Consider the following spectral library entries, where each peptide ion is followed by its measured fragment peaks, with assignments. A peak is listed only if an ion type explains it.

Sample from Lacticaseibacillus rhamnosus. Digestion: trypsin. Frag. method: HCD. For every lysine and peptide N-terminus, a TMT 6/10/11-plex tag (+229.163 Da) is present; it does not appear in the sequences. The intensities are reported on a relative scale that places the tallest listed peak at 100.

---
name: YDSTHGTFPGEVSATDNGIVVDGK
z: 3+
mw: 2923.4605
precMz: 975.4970
peak_mz: [230.171, 284.124, 383.194, 433.297, 445.714, 487.232, 496.238, 548.323, 560.767, 569.770, 646.809, 647.393, 696.340, 711.331, 746.460, 760.862, 795.381, 804.383, 830.891, 833.399, 839.902, 890.420, 916.565, 947.938, 991.469, 1004.957, 1033.469, 1110.543, 1138.538, 1145.635, 1246.681, 1404.754]
abundance: [21, 26, 20, 95, 22, 45, 44, 74, 17, 38, 20, 91, 24, 73, 100, 53, 30, 24, 17, 32, 16, 19, 36, 18, 23, 21, 39, 18, 70, 22, 18, 27]
ion: ["intact tag", "internal PGE", "internal PGEV", "y2", "b6²⁺", "b7-H2O²⁺", "b7²⁺", "y3", "b8-H2O²⁺", "b8²⁺", "b10²⁺", "y4", "b4", "b11²⁺", "y5", "b12²⁺", "b13-H2O²⁺", "b13²⁺", "b14-H2O²⁺", "b5", "b14²⁺", "b6", "y7", "b16²⁺", "b7", "b17²⁺", "b18²⁺", "a8", "b8", "y9", "y10", "y12"]
Certainty: 0.99

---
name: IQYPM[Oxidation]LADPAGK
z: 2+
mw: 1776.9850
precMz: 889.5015
peak_mz: [230.170, 315.260, 343.254, 376.277, 433.297, 471.312, 601.387, 606.381, 634.377, 716.414, 787.449, 857.501, 858.001, 1080.620, 1113.614, 1177.619, 1243.689]
abundance: [33, 11, 20, 8, 6, 32, 100, 13, 31, 9, 7, 76, 92, 19, 26, 10, 7]
ion: ["intact tag", "a1", "b1", "y1", "y2", "b2", "y4", "a3", "b3", "y5", "y6", "precursor-CH4SO²⁺", "precursor-CH4SO²⁺ iso1", "y9-CH4SO", "b8-CH4SO", "b8", "y10-CH4SO"]
Certainty: 0.99

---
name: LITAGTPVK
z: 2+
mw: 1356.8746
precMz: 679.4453
peak_mz: [230.170, 315.260, 343.254, 376.276, 456.338, 557.388, 572.397, 628.424, 670.445, 685.444, 730.469, 758.499, 786.497, 801.507, 902.552, 1015.635]
abundance: [100, 34, 77, 52, 47, 24, 84, 26, 14, 23, 36, 13, 38, 30, 44, 43]
ion: ["intact tag", "a1", "b1", "y1", "b2", "b3", "y3", "b4", "precursor-H2O²⁺", "b5", "y5", "a6", "b6", "y6", "y7", "y8"]
Certainty: 0.99

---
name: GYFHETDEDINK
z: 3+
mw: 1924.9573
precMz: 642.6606
peak_mz: [110.071, 230.170, 367.695, 376.276, 432.215, 473.732, 490.319, 540.253, 597.323, 603.404, 653.281, 662.290, 718.430, 734.383, 962.499, 1063.549]
abundance: [70, 100, 54, 42, 43, 12, 56, 31, 67, 25, 20, 52, 21, 16, 14, 19]
ion: ["imm. H", "intact tag", "b4²⁺", "y1", "b5²⁺", "b6-H2O²⁺", "y2", "b7²⁺", "b3", "y3", "b9-H2O²⁺", "b9²⁺", "y4", "b4", "y6", "y7"]
Certainty: 0.99

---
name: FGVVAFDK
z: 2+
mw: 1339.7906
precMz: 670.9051
peak_mz: [230.170, 349.244, 376.276, 377.239, 434.260, 491.303, 505.335, 533.328, 632.398, 638.373, 703.434, 709.407, 808.476, 964.563, 965.532]
abundance: [100, 21, 67, 20, 24, 15, 18, 30, 33, 17, 14, 45, 25, 25, 41]
ion: ["intact tag", "a1", "y1", "b1", "b2", "y2", "a3", "b3", "b4", "y3", "b5", "y4", "y5", "y7", "b7"]
Certainty: 0.99